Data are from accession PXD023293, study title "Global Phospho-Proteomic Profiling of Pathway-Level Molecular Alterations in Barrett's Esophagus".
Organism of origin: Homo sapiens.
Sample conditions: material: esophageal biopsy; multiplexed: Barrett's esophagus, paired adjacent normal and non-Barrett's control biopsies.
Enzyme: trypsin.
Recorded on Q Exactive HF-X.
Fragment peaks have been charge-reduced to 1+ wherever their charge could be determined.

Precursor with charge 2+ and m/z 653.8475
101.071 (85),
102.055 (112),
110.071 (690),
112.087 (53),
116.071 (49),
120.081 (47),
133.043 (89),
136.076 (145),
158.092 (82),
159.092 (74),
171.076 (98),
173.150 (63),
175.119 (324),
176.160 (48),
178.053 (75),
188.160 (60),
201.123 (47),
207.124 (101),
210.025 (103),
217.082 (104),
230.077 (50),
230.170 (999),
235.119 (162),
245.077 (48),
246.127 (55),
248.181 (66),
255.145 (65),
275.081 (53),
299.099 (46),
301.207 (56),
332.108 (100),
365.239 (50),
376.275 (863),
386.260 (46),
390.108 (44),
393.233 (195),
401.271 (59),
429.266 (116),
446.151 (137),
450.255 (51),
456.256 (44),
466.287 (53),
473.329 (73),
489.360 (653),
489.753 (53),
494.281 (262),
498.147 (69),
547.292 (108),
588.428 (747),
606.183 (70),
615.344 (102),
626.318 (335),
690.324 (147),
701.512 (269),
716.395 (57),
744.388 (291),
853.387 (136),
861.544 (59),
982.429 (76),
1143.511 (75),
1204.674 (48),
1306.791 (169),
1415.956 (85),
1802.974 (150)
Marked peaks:
133.043: imm C(cam)
217.082: b2
230.170: whole tag
332.108: b3
376.275: y1
390.108: internal-DNC[+57.0215]
446.151: b4
489.360: y2
588.428: y3
606.183: b5
701.512: y4
861.544: y5
Shortlist:
- TDDNC[+57.0215]IVLK[+229.1629] [near certain]
Modified residues: carbamidomethylation on C5 and a TMT 6/10/11-plex tag on K9 | Calculated monoisotopic mass: 1305.6801 Da | Matched intensity: 42% | Protein match: Armadillo repeat-containing protein 8 (ARMC8, Q8IUR7) | Protein positions: 271-279 | Organism: Homo sapiens